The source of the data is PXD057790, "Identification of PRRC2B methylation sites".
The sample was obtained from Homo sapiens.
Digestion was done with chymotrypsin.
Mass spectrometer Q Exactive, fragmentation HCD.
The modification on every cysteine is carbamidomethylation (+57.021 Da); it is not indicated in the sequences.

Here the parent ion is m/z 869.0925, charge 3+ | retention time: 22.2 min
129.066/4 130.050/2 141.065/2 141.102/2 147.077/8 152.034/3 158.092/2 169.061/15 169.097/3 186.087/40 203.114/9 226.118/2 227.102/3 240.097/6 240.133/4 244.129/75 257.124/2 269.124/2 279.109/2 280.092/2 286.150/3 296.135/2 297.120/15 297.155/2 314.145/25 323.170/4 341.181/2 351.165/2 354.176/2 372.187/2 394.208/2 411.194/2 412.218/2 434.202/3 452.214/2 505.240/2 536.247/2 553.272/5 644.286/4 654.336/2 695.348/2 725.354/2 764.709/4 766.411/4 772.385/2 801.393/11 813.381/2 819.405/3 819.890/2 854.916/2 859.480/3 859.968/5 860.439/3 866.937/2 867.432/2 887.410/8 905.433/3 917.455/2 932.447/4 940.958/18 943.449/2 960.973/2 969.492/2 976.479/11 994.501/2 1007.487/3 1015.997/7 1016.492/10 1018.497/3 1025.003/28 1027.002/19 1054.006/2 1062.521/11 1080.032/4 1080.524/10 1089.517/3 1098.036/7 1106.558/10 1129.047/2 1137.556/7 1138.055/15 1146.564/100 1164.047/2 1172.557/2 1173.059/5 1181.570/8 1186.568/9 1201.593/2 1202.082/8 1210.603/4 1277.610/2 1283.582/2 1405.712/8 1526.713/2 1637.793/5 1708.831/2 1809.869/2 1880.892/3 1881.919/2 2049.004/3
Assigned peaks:
ion	m/z
y(1) +Q	147.08
y(2) +P	244.13
y(3) +Q	372.19
y(8)	887.41
y(11) +GNK	1186.57
y(14) +PQD	1526.71
y(17) +PTR	1880.89
y(17)++	940.96
y(18)++ +A	976.48
y(19)++ +T	1027.00
y(20)++ +A	1062.52
y(21)++ +A	1098.04
y(22)++ +P	1146.56
y(22)+++	764.71
y(23)++ +Q	1210.60
b(2) +GQ	186.09
b(3) +Q	314.15
b(4) +P	411.19
b(6) +AA	553.27
b(8) +TA	725.35
b(23)++	1181.57
y(1)-H2O	129.07
y(1)-NH3	130.05
y(2)-H2O	226.12
y(2)-NH3	227.10
y(3)-H2O	354.18
y(12)-H2O	1283.58
y(17)-NH3++	932.45
y(20)-NH3++	1054.01
y(21)-NH3++	1089.52
y(22)-H2O++	1137.56
y(22)-NH3++	1138.06
y(23)-H2O++	1201.59
y(23)-NH3++	1202.08
b(2)-NH3	169.06
b(3)-H2O	296.14
b(3)-NH3	297.12
b(6)-NH3	536.25
b(23)-H2O++	1172.56
b(23)-NH3++	1173.06
a(2)	158.09
a(3)	286.15
internal-PA-CO	141.10
internal-PA	169.10
internal-PAA	240.13
internal-QQ	257.12
internal-QPA	297.16
internal-PAAT	341.18
internal-PAATA	412.22
internal-PTETSQ	644.29
internal-PTRPQD	695.35
Matches:
1. GQQPAATAPTRPQDGNKPTETSQPQ	0.99
Formula: C107H173N35O41
Monoisotopic mass: 2604.2528 Da
Matched intensity: 71%
Bonds covered: 13 of 24
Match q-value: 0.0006
Organism: Homo sapiens
Observed mass: 2604.256 Da
Peptide ends: one end was not made by the enzyme